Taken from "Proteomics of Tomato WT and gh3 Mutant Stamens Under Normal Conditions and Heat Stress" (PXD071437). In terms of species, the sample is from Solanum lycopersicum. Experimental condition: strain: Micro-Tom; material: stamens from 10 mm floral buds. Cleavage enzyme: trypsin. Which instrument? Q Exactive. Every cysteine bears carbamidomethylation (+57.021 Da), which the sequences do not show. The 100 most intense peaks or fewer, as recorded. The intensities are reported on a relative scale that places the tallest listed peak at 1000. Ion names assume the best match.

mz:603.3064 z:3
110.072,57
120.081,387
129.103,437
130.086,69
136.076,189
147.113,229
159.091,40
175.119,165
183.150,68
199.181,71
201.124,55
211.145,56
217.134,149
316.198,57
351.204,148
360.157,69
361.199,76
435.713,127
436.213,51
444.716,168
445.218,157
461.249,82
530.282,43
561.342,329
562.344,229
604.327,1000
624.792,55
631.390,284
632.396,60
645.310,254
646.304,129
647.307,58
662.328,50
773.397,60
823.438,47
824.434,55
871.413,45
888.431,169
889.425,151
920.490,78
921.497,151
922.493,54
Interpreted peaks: y1+ 147.11, y3+ 351.20, y5+ 561.34, y7+ 823.44, y8+ 920.49, b4+ 530.28, b5+ 645.31, b6+ 773.40, b7+ 888.43, b7++ 444.72, y1-H2O+ 129.10, y1-NH3+ 130.09, b7-NH3+ 871.41, b7-H2O++ 435.71, int PL-CO 183.15, int PL 211.15, int DPF 360.16, immonium F 120.08, b7-H2O++ iso1 436.21, b7++ iso1 445.22, y5+ iso1 562.34
Best hit: MRELDKDPFDPLGFK
Confidence: confident
Molecular formula: C82H126N20O24S; Precursor error: -0.0 ppm; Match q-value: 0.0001